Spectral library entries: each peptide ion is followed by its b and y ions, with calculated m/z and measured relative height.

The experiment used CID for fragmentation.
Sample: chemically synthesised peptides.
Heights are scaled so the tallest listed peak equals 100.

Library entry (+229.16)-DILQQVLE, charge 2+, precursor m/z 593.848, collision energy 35
261.145=33 [y2]
345.197=4 [b1]
360.213=4 [y3]
458.281=4 [b2]
488.271=7 [y4]
571.365=15 [b3]
616.330=7 [y5]
699.424=15 [b4]
827.482=26 [b5]
926.551=100 [b6]
1039.635=7 [b7]

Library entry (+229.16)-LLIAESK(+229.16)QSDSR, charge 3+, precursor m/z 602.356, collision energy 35
262.151=23 [y2]
343.254=2 [b1]
456.338=2 [b2]
518.783=6 [y7^2]
569.422=3 [b3]
592.269=2 [y5]
640.460=1 [b4]
671.429=3 [b8^2]
675.365=2 [y10^2]
714.945=1 [b9^2]
731.907=5 [y11^2]
769.502=3 [b5]
772.458=100 [b10^2]
815.974=3 [b11^2]

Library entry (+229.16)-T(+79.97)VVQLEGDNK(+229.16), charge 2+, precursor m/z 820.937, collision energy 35
376.276=16 [y1]
411.184=19 [b1]
490.319=100 [y2]
510.253=6 [b2]
566.314=6 [y8^2]
605.346=8 [y3]
609.321=30 [b3]
615.848=2 [y9^2]
662.367=47 [y4]
737.380=27 [b4]
791.410=38 [y5]
850.464=14 [b5]
904.494=36 [y6]
979.506=26 [b6]
1032.552=30 [y7]
1036.528=4 [b7]
1131.621=44 [y8]
1151.555=50 [b8]
1230.689=41 [y9]
1265.598=6 [b9]

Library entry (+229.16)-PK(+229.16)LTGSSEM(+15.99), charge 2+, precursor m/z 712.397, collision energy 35
449.810=9 [b4^2]
521.837=9 [b6^2]
565.353=18 [b7^2]
629.874=100 [b8^2]

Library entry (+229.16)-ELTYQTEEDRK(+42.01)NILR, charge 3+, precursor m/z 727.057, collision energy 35
288.203=10 [y2]
343.221=1 [y5^2]
401.287=11 [y3]
472.297=33 [b2]
478.785=35 [y7^2]
515.330=25 [y4]
543.307=25 [y8^2]
573.345=79 [b3]
607.828=2 [y9^2]
658.352=4 [y10^2]
685.436=48 [y5]
736.408=45 [b4]
747.867=17 [b10^2]
803.913=14 [y12^2]
832.920=25 [b11^2]
841.537=32 [y6]
854.437=30 [y13^2]
864.466=53 [b5]
889.942=100 [b12^2]
910.979=44 [y14^2]
946.484=84 [b13^2]
956.564=5 [y7]
965.514=17 [b6]
1003.026=84 [b14^2]
1085.606=2 [y8]
1094.557=30 [b7]
1223.599=28 [b8]
1338.626=51 [b9]
1494.727=3 [b10]

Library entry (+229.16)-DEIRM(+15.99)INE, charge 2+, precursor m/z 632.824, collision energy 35
345.197=50 [b1]
474.240=100 [b2]
559.297=100 [b7^2]
587.324=50 [b3]

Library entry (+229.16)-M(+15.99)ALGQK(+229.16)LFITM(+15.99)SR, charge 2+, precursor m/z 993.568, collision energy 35
377.206=8 [b1]
409.186=4 [y3]
442.239=1 [y7^2]
448.243=7 [b2]
510.234=15 [y4]
552.336=1 [b6^2]
561.327=14 [b3]
608.878=1 [b7^2]
618.348=5 [b4]
620.868=1 [y8^2]
623.318=8 [y5]
682.412=11 [b8^2]
684.897=3 [y9^2]
713.408=5 [y10^2]
738.954=1 [b9^2]
746.407=6 [b5]
770.387=20 [y6]
789.478=4 [b10^2]
805.469=100 [y12^2]
862.996=3 [b11^2]
883.471=39 [y7]
906.512=16 [b12^2]
1103.665=8 [b6]
1216.749=17 [b7]
1240.729=10 [y8]
1363.817=12 [b8]
1368.787=5 [y9]
1425.809=28 [y10]
1476.901=18 [b9]
1538.893=6 [y11]
1577.949=3 [b10]
1609.930=19 [y12]
1724.984=2 [b11]
1812.016=8 [b12]

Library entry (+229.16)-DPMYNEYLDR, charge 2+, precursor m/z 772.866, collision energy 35
290.146=2 [y2]
345.197=74 [b1]
403.230=6 [y3]
442.250=2 [b2]
566.293=28 [y4]
573.290=9 [b3]
600.771=4 [y9^2]
695.336=4 [y5]
736.354=10 [b4]
809.379=6 [y6]
850.397=7 [b5]
972.442=7 [y7]
979.439=33 [b6]
1103.483=3 [y8]
1142.503=11 [b7]
1200.535=100 [y9]
1255.587=6 [b8]
1370.614=39 [b9]

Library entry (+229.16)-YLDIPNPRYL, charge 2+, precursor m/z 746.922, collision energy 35
393.234=8 [b1]
506.318=5 [b2]
548.319=6 [y4]
599.843=18 [b8^2]
621.345=100 [b3]
681.374=6 [b9^2]
734.429=15 [b4]
759.415=18 [y6]
872.499=93 [y7]
945.524=12 [b6]
987.526=7 [y8]
1100.610=7 [y9]